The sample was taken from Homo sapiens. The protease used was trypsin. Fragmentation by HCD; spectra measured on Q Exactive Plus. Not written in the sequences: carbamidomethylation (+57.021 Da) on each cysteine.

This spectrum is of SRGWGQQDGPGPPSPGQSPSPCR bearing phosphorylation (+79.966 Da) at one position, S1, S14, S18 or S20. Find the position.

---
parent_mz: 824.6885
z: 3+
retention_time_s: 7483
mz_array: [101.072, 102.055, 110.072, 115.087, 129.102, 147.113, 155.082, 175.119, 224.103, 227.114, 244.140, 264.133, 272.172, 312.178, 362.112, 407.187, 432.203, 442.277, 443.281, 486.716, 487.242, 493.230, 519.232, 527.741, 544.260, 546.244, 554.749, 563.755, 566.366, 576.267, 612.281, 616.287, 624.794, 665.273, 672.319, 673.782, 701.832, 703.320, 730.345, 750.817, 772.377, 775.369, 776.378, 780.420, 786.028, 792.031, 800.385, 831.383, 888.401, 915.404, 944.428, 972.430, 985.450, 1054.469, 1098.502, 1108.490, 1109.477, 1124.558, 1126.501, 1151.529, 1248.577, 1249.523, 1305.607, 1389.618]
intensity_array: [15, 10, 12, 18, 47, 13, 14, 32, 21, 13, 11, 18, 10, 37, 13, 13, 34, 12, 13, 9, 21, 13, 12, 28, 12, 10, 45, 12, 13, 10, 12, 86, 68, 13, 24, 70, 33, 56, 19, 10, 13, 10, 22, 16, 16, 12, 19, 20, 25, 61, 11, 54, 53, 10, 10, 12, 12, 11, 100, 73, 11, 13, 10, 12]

The modification resides on S14; written in full, SRGWGQQDGPGPPS[Phospho]PGQSPSPCR. Modification at S14 explains y6 at 703.320, y8 at 888.401 and y9 at 985.450; modification at S18 does not. The evidence from y5 at 616.287, y6 at 703.320 and y9 at 985.450 fits S14 and not S20. Putting the modification on S14 matches y12 2+ at 673.782, b8 at 915.404 and b11 at 1126.501; putting it on S1 does not.

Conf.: firm
Explained peaks: 1126.501 b11; 616.287 y5; 1151.529 y11-H3PO4; 673.782 y12 2+; 624.794 y12-H3PO4 2+; 915.404 b8; 703.320 y6; 972.430 b9; 985.450 y9; 554.749 b11-H2O 2+; 432.203 y3; 701.832 y14-H3PO4 2+; 175.119 y1; 527.741 y10-H3PO4 2+; 888.401 y8; 672.319 b6; 487.242 b4; 831.383 y7; 800.385 b7; 730.345 y15-H3PO4 2+; 101.072 immonium Q; 155.082 internal-GP; 665.273 y12-NH3 2+; 407.187 y7-H2O 2+; 493.230 y9 2+; 227.114 b2-NH3; 362.112 internal-PPS[Phospho]; 563.755 b11 2+; 1389.618 b14-H3PO4; 544.260 b5; 612.281 b12 2+; 1109.477 b11-NH3; 792.031 precursor-H3PO4 3+; 1108.490 b11-H2O; 519.232 y4; 944.428 y19-H3PO4 2+; 1248.577 y12-H3PO4; 244.140 b2; 750.817 y14 2+; 1054.469 y10-H3PO4; 576.267 y11-H3PO4 2+; 1098.502 a11; 1305.607 y13-H3PO4; 486.716 b9 2+